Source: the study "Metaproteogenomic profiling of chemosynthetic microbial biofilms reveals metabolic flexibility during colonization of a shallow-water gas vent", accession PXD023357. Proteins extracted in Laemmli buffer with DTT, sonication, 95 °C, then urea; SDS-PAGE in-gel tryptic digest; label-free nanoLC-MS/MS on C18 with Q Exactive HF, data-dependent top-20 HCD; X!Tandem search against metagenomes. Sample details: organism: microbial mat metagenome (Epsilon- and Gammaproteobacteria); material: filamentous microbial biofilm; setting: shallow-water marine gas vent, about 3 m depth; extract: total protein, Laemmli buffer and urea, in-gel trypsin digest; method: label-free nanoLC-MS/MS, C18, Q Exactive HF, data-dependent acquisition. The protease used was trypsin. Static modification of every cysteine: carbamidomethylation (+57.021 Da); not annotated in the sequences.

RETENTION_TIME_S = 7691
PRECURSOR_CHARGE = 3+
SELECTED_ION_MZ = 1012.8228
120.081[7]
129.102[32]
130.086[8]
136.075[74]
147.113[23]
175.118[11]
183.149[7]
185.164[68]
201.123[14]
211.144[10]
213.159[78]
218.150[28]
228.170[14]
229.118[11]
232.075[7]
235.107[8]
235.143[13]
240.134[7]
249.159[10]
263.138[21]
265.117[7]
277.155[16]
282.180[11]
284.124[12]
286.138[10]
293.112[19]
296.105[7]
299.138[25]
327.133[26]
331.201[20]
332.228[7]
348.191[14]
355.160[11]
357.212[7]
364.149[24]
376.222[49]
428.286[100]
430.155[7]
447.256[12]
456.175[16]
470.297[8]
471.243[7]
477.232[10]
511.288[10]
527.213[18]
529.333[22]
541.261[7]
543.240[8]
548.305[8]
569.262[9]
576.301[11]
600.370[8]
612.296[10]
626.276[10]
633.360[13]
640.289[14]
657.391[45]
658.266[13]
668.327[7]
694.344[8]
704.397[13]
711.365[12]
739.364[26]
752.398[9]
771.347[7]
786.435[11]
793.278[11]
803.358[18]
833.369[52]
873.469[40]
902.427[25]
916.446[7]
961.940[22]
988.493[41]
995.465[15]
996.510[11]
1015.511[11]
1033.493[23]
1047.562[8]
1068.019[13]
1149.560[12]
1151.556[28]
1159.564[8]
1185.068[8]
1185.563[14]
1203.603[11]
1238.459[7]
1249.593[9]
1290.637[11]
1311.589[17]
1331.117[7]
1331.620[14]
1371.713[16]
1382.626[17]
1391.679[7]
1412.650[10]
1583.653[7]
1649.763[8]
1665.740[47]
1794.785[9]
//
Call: VLYYEAYIVKEPGEACYDSEGATPLAK
Confidence: very strong
PTMs: only the fixed ones
Chemical formula: C138H206N30O45S
Precursor mass error: -0.3 ppm
Explained intensity: 76%
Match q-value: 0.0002
Labelled peaks:
y1 147.11
y2 218.15
y4 428.29
y5 529.33
y6 600.37
y7 657.39
y8 786.44
y9 873.47
y10 988.49
y11 1151.56
y12 1311.59
y13 1382.63
y16 1665.74
y16^2 833.37
y17 1794.79
y18^2 961.94
y20^2 1068.02
y21^2 1149.56
y22^2 1185.07
y23^2 1249.59
y24^2 1331.12
y25^2 1412.65
b2 213.16
b3 376.22
b5 668.33
b6 739.36
b7 902.43
b8 1015.51
b11 1371.71
y1-H2O 129.10
y1-NH3 130.09
y2-NH3 201.12
a2 185.16
a6 711.37
int. PL-CO 183.15
int. PL 211.14
int. VK 228.17
int. AC 232.08
int. AY 235.11
int. LY-CO 249.16
int. YE-CO 265.12
int. LY 277.16
int. PLA 282.18
int. EPG 284.12
int. YE 293.11
int. YY-CO 299.14
int. YY 327.13
int. AYI 348.19
int. PGEA 355.16
int. VKE 357.21
int. YEA 364.15
int. AYIV 447.26
int. YYE 456.18
int. IVKE 470.30
int. EAYI 477.23
int. YYEA 527.21
int. LYYE 569.26
imm(Y) 136.08
y22^2 isotope 1185.56
y24^2 isotope 1331.62